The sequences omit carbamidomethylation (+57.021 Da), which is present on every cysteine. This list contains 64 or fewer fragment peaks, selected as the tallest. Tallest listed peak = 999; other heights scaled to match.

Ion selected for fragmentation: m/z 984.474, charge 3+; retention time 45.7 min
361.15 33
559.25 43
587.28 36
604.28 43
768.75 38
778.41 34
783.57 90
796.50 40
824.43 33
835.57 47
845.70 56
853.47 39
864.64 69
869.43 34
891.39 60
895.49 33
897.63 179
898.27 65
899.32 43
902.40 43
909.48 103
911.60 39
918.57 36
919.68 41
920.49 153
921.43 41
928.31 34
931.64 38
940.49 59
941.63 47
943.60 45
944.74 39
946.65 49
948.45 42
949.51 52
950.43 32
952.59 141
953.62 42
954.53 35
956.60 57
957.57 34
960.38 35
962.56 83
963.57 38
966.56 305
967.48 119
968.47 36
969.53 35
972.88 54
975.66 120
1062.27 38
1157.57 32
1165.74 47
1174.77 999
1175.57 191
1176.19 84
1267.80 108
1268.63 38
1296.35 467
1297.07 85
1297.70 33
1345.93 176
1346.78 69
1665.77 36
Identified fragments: y9 = 1157.57; y18^2+ = 1062.27; y20^2+ = 1174.77; y20^3+ = 783.57; y21^2+ = 1267.80; y22^2+ = 1296.35; y23^2+ = 1345.93; b3 = 361.15; b5 = 604.28; b17^2+ = 966.56; b5-17 = 587.28; y23^3+ or b16^2+ = 897.63
Best hit: NFVGWPQFSSHQPNPAHWALSTWEK (0.90)
Mods: none | Molecular formula: C139H187N37O36 | Calculated monoisotopic mass: 2950.3939 Da | Matched intensity: 46% | Cleavages seen: 7 of 24 | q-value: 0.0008

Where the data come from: Sample details: run type: standard; material: synthetic tryptic peptide pool. The mass spectrometer used was Orbitrap Fusion ETD, with CID as the fragmentation method. Expect fragment mass errors of up to 0.5 m/z. Sample: chemically synthesised peptides.